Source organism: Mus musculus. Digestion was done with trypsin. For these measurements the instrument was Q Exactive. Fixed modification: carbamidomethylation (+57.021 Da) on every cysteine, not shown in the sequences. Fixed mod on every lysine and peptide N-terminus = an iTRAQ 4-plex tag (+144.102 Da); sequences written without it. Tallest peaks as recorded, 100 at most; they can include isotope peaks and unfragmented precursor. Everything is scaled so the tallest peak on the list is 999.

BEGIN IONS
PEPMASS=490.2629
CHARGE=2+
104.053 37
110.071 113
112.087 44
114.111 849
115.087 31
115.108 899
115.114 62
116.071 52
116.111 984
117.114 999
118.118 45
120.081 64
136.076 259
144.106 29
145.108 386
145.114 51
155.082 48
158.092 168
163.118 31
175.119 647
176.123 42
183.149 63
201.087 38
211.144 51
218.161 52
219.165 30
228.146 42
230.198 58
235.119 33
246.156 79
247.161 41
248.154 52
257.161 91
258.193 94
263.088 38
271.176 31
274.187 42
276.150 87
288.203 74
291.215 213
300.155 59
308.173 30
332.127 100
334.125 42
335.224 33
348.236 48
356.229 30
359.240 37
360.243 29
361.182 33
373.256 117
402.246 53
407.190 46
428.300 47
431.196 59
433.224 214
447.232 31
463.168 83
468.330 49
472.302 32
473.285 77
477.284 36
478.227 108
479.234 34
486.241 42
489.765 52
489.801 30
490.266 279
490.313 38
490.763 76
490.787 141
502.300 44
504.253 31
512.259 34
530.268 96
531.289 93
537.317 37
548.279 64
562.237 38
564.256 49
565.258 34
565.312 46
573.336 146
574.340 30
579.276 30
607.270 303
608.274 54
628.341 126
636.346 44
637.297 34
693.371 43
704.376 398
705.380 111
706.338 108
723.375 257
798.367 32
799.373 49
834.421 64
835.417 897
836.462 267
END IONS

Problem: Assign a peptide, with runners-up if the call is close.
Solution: MMAEVVR
How sure: secure, 99%

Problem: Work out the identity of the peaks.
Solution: 117.114 = tag reporter, 116.111 = tag reporter, 115.108 = tag reporter, 114.111 = tag reporter, 175.119 = y1, 704.376 = y6, 145.108 = whole tag, 607.270 = b4, 490.266 = p^2+, 158.092 = y1-NH3, 573.336 = y5, 373.256 = y3, 705.380 = y6 13C, 706.338 = b5, 478.227 = b3, 332.127 = internal MAE, 257.161 = y2-NH3, 276.150 = b1, 490.763 = p^2+ 13C, 115.114 = tag reporter, 300.155 = internal AEV, 431.196 = internal MAEV, 608.274 = b4 13C, 248.154 = a1, 407.190 = b2, 118.118 = tag reporter 13C, 112.087 = imm R-NH3, 502.300 = y4, 176.123 = y1 13C, 274.187 = y2, 104.053 = imm M, 479.234 = b3 13C, 574.340 = y5 13C, 356.229 = y3-NH3, 579.276 = a4

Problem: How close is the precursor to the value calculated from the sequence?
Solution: From the calculated m/z, 490.2629, an error of 0.0 ppm follows.